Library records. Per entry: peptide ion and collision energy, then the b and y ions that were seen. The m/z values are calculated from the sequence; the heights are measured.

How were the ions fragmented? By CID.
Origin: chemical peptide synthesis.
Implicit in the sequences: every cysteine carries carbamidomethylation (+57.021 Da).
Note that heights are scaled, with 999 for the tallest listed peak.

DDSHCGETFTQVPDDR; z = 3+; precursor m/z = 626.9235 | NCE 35
175.119	1	y1
203.090	2	y3(2+)
228.080	5	b4(2+)
231.061	5	b2
251.616	38	y4(2+)
290.146	67	y2
301.151	19	y5(2+)
318.093	1	b3
365.180	20	y6(2+)
401.127	2	b7(2+)
405.173	13	y3
415.704	102	y7(2+)
451.651	15	b8(2+)
455.152	6	b4
489.238	24	y8(2+)
502.226	746	y4
525.185	54	b9(2+)
539.762	16	y9(2+)
575.709	106	b10(2+)
601.294	199	y5
604.283	17	y10(2+)
615.183	173	b5
639.738	84	b11(2+)
672.204	23	b6
689.272	999	b12(2+)
729.353	113	y6
737.799	16	b13(2+)
781.339	3	y13(2+)
795.312	17	b14(2+)
801.247	31	b7
824.855	5	y14(2+)
830.400	45	y7
852.826	21	b15(2+)
902.294	24	b8
977.469	5	y8
1049.363	57	b9
1078.516	3	y9
1150.411	16	b10
1278.469	8	b11
1377.538	9	b12

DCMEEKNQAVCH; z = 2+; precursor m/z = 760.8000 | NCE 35
276.065	22	b2
316.107	126	y2
397.146	15	b6(2+)
407.105	17	b3
415.176	37	y3
454.168	19	b7(2+)
486.213	67	y4
518.197	33	b8(2+)
536.148	106	b4
553.716	29	b9(2+)
557.751	40	y9(2+)
603.250	49	b10(2+)
614.271	58	y5
623.271	67	y10(2+)
665.191	84	b5
683.265	224	b11(2+)
703.286	795	y11(2+)
728.314	999	y6
856.409	122	y7
907.328	50	b7
985.452	161	y8
1035.387	29	b8
1106.424	13	b9
1114.495	33	y9
1205.493	57	b10
1365.523	159	b11

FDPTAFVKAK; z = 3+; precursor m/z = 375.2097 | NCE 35
147.113	4	y1
218.150	8	y2
263.103	229	b2
296.694	7	y5(2+)
332.213	4	y6(2+)
346.245	5	y3
382.737	4	y7(2+)
431.263	999	y8(2+)
445.313	6	y4
453.740	1	b8(2+)
461.203	1	b4
488.777	54	y9(2+)
489.258	33	b9(2+)
532.240	4	b5
592.382	4	y5
663.419	8	y6
679.309	2	b6
764.466	1	y7
778.377	1	b7

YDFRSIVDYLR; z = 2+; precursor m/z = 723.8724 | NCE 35
279.098	2	b2
288.203	3	y2
333.184	1	y5(2+)
391.695	3	b6(2+)
426.166	1	b3
433.243	1	y7(2+)
441.229	1	b7(2+)
451.266	186	y3
498.743	2	b8(2+)
511.293	4	y8(2+)
566.293	12	y4
580.275	1	b9(2+)
582.267	6	b4
584.827	999	y9(2+)
636.817	1	b10(2+)
642.341	3	y10(2+)
665.362	12	y5
669.299	2	b5
778.446	11	y6
782.383	3	b6
865.478	44	y7
881.452	17	b7
996.479	130	b8
1021.579	1	y8
1159.542	10	b9
1168.647	1	y9
1272.626	12	b10
1283.674	1	y10

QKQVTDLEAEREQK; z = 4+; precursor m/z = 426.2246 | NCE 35
129.084	111	b2(2+)
138.089	9	y2(2+)
147.113	42	y1
187.443	3	y4(3+)
193.113	3	b3(2+)
230.457	10	y5(3+)
242.648	46	b4(2+)
254.136	11	y6(3+)
257.161	46	b2
275.171	185	y2
280.661	42	y4(2+)
293.171	86	b5(2+)
297.151	7	y7(3+)
334.845	73	y8(3+)
345.182	20	y5(2+)
350.685	51	b6(2+)
373.188	56	y9(3+)
380.701	215	y6(2+)
385.219	86	b3
404.214	289	y3
406.870	259	y10(3+)
407.227	259	b7(2+)
433.561	11	b11(3+)
445.222	425	y7(2+)
471.748	41	b8(2+)
476.576	146	b12(3+)
482.579	53	y12(3+)
484.288	91	b4
501.764	400	y8(2+)
507.267	41	b9(2+)
519.262	174	b13(3+)
525.278	163	y13(3+)
559.278	999	y9(2+)
560.315	618	y4
571.788	6	b10(2+)
585.336	17	b5
609.802	342	y10(2+)
659.336	27	y11(2+)
689.358	7	y5
700.362	9	b6
714.360	19	b12(2+)
723.365	43	y12(2+)
760.395	9	y6
787.413	6	y13(2+)
889.437	6	y7

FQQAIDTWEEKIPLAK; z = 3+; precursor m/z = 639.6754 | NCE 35
218.150	3	y2
271.189	1	y5(2+)
276.134	124	b2
331.234	2	y3
335.237	3	y6(2+)
399.758	4	y7(2+)
404.193	29	b3
428.287	35	y4
464.279	6	y8(2+)
475.230	24	b4
541.371	22	y5
557.319	13	y9(2+)
588.314	20	b5
607.843	67	y10(2+)
665.356	59	y11(2+)
669.466	11	y6
688.828	7	b11(2+)
703.341	10	b6
721.898	151	y12(2+)
745.370	3	b12(2+)
757.417	374	y13(2+)
798.508	10	y7
804.389	16	b7
821.446	999	y14(2+)
850.438	3	b14(2+)
885.475	21	y15(2+)
885.957	21	b15(2+)
927.551	6	y8
990.468	3	b8
1113.630	3	y9
1119.510	3	b9
1214.678	12	y10
1248.553	3	b10
1329.705	1	y11
1376.648	1	b11
1442.789	1	y12
1489.732	1	b12